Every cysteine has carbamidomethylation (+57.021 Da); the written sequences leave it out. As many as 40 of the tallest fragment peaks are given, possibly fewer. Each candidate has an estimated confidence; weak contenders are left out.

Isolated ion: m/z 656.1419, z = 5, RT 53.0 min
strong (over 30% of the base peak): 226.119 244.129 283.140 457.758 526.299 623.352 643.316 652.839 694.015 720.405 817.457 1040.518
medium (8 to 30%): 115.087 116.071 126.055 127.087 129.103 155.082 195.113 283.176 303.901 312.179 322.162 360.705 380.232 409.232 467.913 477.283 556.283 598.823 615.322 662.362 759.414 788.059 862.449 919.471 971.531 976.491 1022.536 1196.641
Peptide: SRSPQSPPGKPQGPPPQGGNQPQGPPPPPGKPQ via the M+1 peak [90%]
Modified residues: none
Formula: C143H223N45O44
Monoisotopic mass: 3274.6596 Da
Protein match: Basic salivary proline-rich protein 1 (PRB1, P04280)
Organism: Homo sapiens
Neutral mass: 3275.673 Da (M+1 peak)
Order not shown by the fragments: S1-Q5, P7-K10, P11-G13, P15-Q17, P22-Q23, P29-K31, P32-Q33
Labelled peaks:
127.087	internal PG-CO
155.082	internal PG
195.113	internal PP
226.119	y2-H2O
244.129	y2
283.140	internal PQG
283.176	internal PGK
312.179	y6²⁺
322.162	b6²⁺
360.705	y7²⁺
380.232	internal PPGK
409.232	y8²⁺
457.758	y9²⁺
467.913	b14³⁺
477.283	internal PPGKP
526.299	y5
556.283	b5
598.823	y12²⁺
615.322	b12-H2O²⁺
623.352	y6
643.316	b6
652.839	b13²⁺
694.015	b21³⁺
720.405	y7
788.059	b24³⁺
817.457	y8
862.449	b17²⁺
919.471	b19²⁺
971.531	y10
976.491	b20²⁺
1022.536	b10
1040.518	b21²⁺
1196.641	y12

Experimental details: This sample is of Homo sapiens origin. Conditions of this sample: material: stimulated saliva; extract: LysC and trypsin digest; method: nano-LC C18 reversed phase, Q Exactive HF, top12 DDA HCD. The fragments were produced by HCD.